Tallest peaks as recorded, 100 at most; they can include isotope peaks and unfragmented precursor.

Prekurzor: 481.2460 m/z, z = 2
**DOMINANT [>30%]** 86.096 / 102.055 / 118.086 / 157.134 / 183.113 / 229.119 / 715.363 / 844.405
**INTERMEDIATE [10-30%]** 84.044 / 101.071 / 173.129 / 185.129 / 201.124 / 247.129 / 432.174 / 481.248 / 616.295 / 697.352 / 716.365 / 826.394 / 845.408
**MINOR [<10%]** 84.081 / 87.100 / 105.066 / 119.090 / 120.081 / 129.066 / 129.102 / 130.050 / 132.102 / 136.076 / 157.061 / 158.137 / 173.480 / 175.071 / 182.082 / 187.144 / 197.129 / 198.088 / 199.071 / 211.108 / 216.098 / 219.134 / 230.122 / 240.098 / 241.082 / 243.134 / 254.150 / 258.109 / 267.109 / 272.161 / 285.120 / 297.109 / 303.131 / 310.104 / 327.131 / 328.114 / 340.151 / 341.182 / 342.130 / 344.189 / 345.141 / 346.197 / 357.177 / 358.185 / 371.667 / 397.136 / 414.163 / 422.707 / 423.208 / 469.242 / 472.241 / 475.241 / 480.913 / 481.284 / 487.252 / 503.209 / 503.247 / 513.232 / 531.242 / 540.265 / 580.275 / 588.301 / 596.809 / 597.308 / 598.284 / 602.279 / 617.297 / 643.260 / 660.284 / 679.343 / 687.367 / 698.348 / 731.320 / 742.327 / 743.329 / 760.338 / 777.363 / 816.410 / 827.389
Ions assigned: y1 +V 118.086, y2 +E 247.129, y3 +V 346.197, y4 +E 475.241, y7 +SSQ 777.363, b2 +AL 185.129, b3 +S 272.161, b5 +SQ 487.252, b6 +E 616.295, b7 +V 715.363, b8 +E 844.405, y2-H2O 229.119, y7-NH3 760.338, b3-H2O 254.150, b4-H2O 341.182, b5-H2O 469.242, b6-H2O 598.284, b7-H2O 697.352, b8-H2O 826.394, a2 157.134, a6 588.301, a7 687.367, a8 816.410, prec-H2O++ 472.241, prec++ 481.248, int SS-H2O 157.061, int LS-CO 173.129, int SS 175.071, int LS-H2O 183.113, int SQ-H2O 198.088, int LS 201.124, int SQ 216.098, int QE-H2O 240.098, int QE 258.109, int SSQ-H2O 285.120, int SSQ 303.131, int SQE-H2O 327.131, int SQE 345.141, int QEV 357.177, int SSQE 432.174, imm. E-H2O 84.044, imm. L/I 86.096, imm. Q 101.071, imm. E 102.055, imm. L/I iso1 87.100, y1 iso1 119.090, a2 iso1 158.137, y2-H2O iso1 230.122, b6 iso1 617.297, b7 iso1 716.365, b8 iso1 845.408
First choice: ALSSQEVEV 99%
Modified residues: none
Protein: Biliverdin reductase A (BLVRA, P53004)
Taxon: Homo sapiens
Order not shown by the fragments: A1-L2, S4-Q5

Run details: Derived from Homo sapiens. Sample details: run type: fraction series; strain: SK-N-MC expressing HLA-A*02:01; material: cells; health: Ewing sarcoma; treatment: interferon gamma; dose: 100 IU/mL; time: 24 h; extract: HLA class I peptides (bb7.2 immunoprecipitation); fraction: 3. No digest: the peptides were measured without adding a protease. MS2 spectra: HCD, acquired on Orbitrap Fusion.